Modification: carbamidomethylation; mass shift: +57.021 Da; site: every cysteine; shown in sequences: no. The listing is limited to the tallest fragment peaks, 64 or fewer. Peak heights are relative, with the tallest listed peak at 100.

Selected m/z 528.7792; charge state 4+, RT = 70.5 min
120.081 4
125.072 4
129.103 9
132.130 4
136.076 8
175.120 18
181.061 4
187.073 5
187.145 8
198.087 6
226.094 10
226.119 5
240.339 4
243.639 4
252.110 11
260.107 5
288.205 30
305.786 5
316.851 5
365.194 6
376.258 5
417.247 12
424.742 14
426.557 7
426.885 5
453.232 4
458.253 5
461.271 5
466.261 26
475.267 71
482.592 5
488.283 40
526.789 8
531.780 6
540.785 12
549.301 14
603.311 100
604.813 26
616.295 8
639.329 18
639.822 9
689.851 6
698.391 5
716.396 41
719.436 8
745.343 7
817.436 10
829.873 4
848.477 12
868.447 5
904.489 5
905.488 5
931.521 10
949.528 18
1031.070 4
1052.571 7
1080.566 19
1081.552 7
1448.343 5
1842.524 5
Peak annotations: y1 +R (175.120); y2 +I (288.205); y3 +E (417.247); y4 +A (488.283); y5 +D (603.311); y6 +L (716.396); y7 +T (817.436); y8 +S (904.489); b2 +NH (252.110); b3 +L (365.194); b6 +RVV (719.436); b7 +E (848.477); b7^2 (424.742); b8 +T (949.528); b8^2 (475.267); b9 +M (1080.566); b9^2 (540.785); b10^2 +Q (604.813); y6-H2O (698.391); b8-H2O (931.521); b8-H2O^2 (466.261); b9-H2O^2 (531.780); b11-H2O^2 (639.329); b11-NH3^2 (639.822); b12-H2O^2 (689.851); a9 (1052.571); internal DA (187.073); internal MQ (260.107); y8 M+1 (905.488)
Interpretation: NHLRVVETMQSTLDAEIR (confidence 99%)
Modifications: none
Precursor mass error: +4.0 ppm
Explained intensity: 75%
Bond coverage: 14 of 17
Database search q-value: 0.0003
Observed mass: 2111.088 Da
Residues whose order the peaks leave open: N1-H2, R4-V6

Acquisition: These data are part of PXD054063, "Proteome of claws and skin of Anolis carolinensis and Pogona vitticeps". Organisms in this study: Anolis carolinensis and Pogona vitticeps. Sample details: material: back skin. Digestion of the proteins employed trypsin. Instrument: Orbitrap Exploris 480 (fragmentation by HCD).